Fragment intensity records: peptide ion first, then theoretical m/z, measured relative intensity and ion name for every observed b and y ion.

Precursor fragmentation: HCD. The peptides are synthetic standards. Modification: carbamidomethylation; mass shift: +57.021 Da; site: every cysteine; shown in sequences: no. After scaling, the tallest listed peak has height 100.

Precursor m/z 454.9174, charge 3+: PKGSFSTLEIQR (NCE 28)
175.1190   8% "y1"
208.6344   3% "y3^2+"
226.1550   5% "b2"
273.1557   1% "y4^2+"
303.1775   15% "y2"
329.6978   6% "y5^2+"
353.1819   3% "b7^2+"
370.2085   1% "b4"
380.2216   1% "y6^2+"
409.7240   2% "b8^2+"
416.2616   46% "y3"
474.2453   2% "b9^2+"
517.2769   5% "b5"
545.3042   100% "y4"
604.3090   8% "b6"
633.3461   2% "y11^2+"
658.3882   31% "y5"
705.3566   25% "b7"
759.4359   9% "y6"
818.4407   5% "b8"
846.4680   1% "y7"
947.4833   5% "b9"

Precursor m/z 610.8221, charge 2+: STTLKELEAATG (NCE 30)
76.0393   100% "y1"
177.0870   100% "y2"
189.0870   12% "b2"
248.1241   15% "y3"
290.1347   5% "b3"
319.1612   22% "y4"
387.2238   9% "b7^2+"
403.2187   5% "b4"
448.2038   10% "y5"
451.7451   15% "b8^2+"
487.2637   21% "b9^2+"
531.3137   16% "b5"
573.3060   21% "b11^2+"
660.3563   26% "b6"
773.4404   40% "b7"
902.4829   81% "b8"
931.5095   12% "y9"
973.5201   63% "b9"
1032.5571   5% "y10"
1044.5571   43% "b10"

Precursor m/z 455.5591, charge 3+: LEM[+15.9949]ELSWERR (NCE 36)
166.1137   7% "y2^2+"
175.1190   100% "y1"
243.1339   31% "b2"
331.2201   51% "y2"
367.1906   22% "y5^2+"
390.1693   9% "b3"
423.7327   82% "y6^2+"
460.2627   7% "y3"
488.2540   69% "y7^2+"
561.7717   31% "y8^2+"
626.2930   22% "y9^2+"
646.3420   7% "y4"
733.3740   16% "y5"

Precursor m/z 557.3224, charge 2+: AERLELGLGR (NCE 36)
175.1190   63% "y1"
201.0870   38% "b2"
232.1404   16% "y2"
300.1610   1% "b5^2+"
345.2245   7% "y3"
357.1881   35% "b3"
385.2138   14% "b7^2+"
402.2459   51% "y4"
457.2825   95% "y8^2+"
470.2722   8% "b4"
515.3300   89% "y5"
521.8038   8% "y9^2+"
599.3148   52% "b5"
644.3726   72% "y6"
712.3988   16% "b6"
757.4567   100% "y7"
769.4203   75% "b7"
882.5043   32% "b8"
939.5258   36% "b9"

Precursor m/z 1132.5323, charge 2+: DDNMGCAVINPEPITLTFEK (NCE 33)
147.1128   2% "y1"
231.0612   4% "b2"
276.1554   5% "y2"
345.1041   23% "b3"
423.2238   13% "y3"
476.1446   9% "b4"
524.2715   27% "y4"
533.1660   9% "b5"
637.3555   18% "y5"
693.1967   8% "b6"
738.4033   29% "y6"
764.2338   18% "b7"
863.3022   16% "b8"
866.4529   2% "y15^2+"
948.5400   74% "y8"
976.3863   6% "b9"
1077.5826   7% "y9"
1174.6354   100% "y10"
1288.6783   63% "y11"
1401.7625   37% "y12"
1500.8308   11% "y13"
1571.8679   7% "y14"
1788.9200   2% "y16"

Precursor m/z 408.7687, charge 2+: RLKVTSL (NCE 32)
132.1019   55% "y1"
219.1339   100% "y2"
249.1815   8% "b4^2+"
270.1924   22% "b2"
299.7054   21% "b5^2+"
320.1816   7% "y3"
343.2214   30% "b6^2+"
398.2874   52% "b3"
497.3558   62% "b4"
547.3450   3% "y5"
598.4035   49% "b5"
660.4291   2% "y6"
685.4355   20% "b6"